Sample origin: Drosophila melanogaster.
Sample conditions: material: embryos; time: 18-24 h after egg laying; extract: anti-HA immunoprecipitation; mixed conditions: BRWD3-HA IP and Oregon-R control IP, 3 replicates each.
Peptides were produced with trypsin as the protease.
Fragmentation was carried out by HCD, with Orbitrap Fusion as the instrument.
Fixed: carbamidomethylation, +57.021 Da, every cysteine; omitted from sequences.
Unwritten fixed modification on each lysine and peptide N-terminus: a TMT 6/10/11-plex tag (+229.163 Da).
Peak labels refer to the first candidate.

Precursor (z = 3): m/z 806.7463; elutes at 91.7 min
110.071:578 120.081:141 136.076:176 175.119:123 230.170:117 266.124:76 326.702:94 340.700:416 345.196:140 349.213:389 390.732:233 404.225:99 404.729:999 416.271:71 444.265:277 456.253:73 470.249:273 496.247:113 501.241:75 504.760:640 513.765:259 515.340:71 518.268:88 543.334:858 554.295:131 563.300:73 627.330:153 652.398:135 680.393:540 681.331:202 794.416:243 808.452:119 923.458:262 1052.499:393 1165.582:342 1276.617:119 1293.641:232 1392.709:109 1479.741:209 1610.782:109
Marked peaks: 175.119 (y1 +R), 404.225 (y4 +GAT), 518.268 (y5 +N), 681.331 (y6 +Y), 794.416 (y7 +L), 923.458 (y8 +E), 1052.499 (y9 +E), 1165.582 (y10 +L), 1293.641 (y11 +Q), 1392.709 (y12 +V), 1479.741 (y13 +S), 1610.782 (y14 +M), 345.196 (b1 +D), 444.265 (b2 +V), 543.334 (b3 +V), 680.393 (b4 +H), 340.700 (b4^2), 808.452 (b5 +Q), 404.729 (b5^2), 470.249 (b6^2 +M), 513.765 (b7^2 +S), 563.300 (b8^2 +V), 627.330 (b9^2 +Q), 501.241 (y5-NH3), 1276.617 (y11-NH3), 504.760 (b7-H2O^2), 554.295 (b8-H2O^2), 416.271 (a2), 515.340 (a3), 652.398 (a4), 266.124 (int. HQ), 110.071 (immonium H), 136.076 (immonium Y), 230.170 (intact tag)
Rank 1: DVVHQMSVQLEELYNGATR
Match confidence: almost certain, 99%
Chemical formula: C101[13C]4H169N28[15N]O34S | Share of listed intensity explained: 89% | Cleavages seen: 16 of 18 | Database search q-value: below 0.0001 | Organism: Drosophila melanogaster | Precursor neutral mass: 2417.217 Da | Order not shown by the fragments: G16-T18